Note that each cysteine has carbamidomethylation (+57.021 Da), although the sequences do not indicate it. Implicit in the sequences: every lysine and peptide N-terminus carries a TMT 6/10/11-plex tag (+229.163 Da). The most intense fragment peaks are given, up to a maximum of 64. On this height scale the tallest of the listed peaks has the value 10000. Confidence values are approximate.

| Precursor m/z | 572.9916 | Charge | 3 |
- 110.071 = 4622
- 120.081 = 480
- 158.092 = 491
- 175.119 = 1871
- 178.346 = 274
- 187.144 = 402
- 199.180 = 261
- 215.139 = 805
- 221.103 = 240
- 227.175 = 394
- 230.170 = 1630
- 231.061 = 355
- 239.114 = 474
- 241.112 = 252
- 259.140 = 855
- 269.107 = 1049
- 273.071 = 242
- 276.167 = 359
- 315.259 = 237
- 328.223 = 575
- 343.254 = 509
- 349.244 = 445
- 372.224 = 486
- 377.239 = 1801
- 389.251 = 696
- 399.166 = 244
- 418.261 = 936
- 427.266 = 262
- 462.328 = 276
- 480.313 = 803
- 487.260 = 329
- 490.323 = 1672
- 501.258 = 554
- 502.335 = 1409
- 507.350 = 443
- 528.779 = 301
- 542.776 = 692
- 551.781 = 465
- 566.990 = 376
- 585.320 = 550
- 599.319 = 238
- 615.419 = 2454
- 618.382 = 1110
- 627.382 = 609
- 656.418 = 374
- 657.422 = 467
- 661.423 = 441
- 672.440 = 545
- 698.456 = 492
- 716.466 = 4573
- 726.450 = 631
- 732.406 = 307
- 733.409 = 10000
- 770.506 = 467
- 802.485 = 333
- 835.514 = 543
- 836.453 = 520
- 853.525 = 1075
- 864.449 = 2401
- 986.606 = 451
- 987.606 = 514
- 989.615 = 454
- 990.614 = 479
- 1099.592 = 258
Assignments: 175.119 -> y1; 276.167 -> y2; 389.251 -> y3; 502.335 -> y4; 615.419 -> y5; 716.466 -> y6; 853.525 -> y7; 427.266 -> y7²⁺; 1099.592 -> y9; 377.239 -> b1; 490.323 -> b2; 618.382 -> b3; 733.409 -> b4; 864.449 -> b5; 501.258 -> b6²⁺; 551.781 -> b7²⁺; 158.092 -> y1-NH3; 259.140 -> y2-NH3; 372.224 -> y3-NH3; 698.456 -> y6-H2O; 835.514 -> y7-H2O; 418.261 -> y7-H2O²⁺; 542.776 -> b7-H2O²⁺; 599.319 -> b8-H2O²⁺; 349.244 -> a1; 462.328 -> a2; 836.453 -> a5; 566.990 -> precursor-H2O³⁺; 187.144 -> internal-TL-CO; 199.180 -> internal-LL-CO; 215.139 -> internal-TL; 221.103 -> internal-HT-H2O; 227.175 -> internal-LL; 239.114 -> internal-HT; 241.112 -> internal-MH-CO; 269.107 -> internal-MH; 328.223 -> internal-TLL; 110.071 -> Imm-H; 120.081 -> Imm-F; 230.170 -> intact tag
Possible identities:
1. FLQDMHTLLLTR, almost certain
Formula: C75[13C]4H130N19[15N]O20S
Theoretical neutral mass: 1715.9596 Da
Precursor mass error: -3.8 ppm
Explained intensity: 82%
From protein: Sterile alpha motif domain-containing protein 9 (SAMD9, Q5K651)

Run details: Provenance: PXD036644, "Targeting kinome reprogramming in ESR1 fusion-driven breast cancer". Species listed for the study: Homo sapiens and Mus musculus. Recorded for this sample: material: patient-derived xenograft tumor; clinical group: ER-positive breast cancer; fraction: 05. Digestion was done with trypsin. Tandem mass spectra were obtained on LTQ Orbitrap by means of HCD fragmentation.